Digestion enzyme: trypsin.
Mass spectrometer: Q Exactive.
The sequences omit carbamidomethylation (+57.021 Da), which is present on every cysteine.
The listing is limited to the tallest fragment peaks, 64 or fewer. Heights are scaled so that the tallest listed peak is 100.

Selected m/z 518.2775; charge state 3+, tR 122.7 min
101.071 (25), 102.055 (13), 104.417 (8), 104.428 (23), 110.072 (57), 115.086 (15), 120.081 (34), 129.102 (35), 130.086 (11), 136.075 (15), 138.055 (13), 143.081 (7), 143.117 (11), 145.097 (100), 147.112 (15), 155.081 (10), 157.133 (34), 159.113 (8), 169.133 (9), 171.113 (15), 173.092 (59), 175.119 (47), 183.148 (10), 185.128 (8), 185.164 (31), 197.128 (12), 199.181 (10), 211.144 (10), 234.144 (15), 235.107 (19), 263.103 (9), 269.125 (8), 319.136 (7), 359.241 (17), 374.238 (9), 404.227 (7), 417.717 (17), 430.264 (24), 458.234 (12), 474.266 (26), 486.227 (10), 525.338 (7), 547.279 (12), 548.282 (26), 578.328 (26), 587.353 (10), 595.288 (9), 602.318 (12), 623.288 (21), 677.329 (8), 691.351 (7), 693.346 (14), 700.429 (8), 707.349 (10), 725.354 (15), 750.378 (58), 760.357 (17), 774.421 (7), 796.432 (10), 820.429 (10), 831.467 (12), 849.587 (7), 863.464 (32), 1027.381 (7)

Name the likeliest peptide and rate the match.
ERAEHVMLIDLAR, 90%

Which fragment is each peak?
175.119 → y1
359.241 → y3
474.266 → y4
587.353 → y5
700.429 → y6
831.467 → y7
486.227 → b4
623.288 → b5
269.125 → b2-NH3
235.107 → b4-NH3 2+
102.055 → a1
458.234 → a4
110.072 → Imm-H
Likely co-fragmented peptide: TAIGDFGGGLK, charge 2, m/z 518.28; its peaks: y1 147.112, b2 173.092, y4 374.238, y6 578.328, y8 750.378, y9 863.464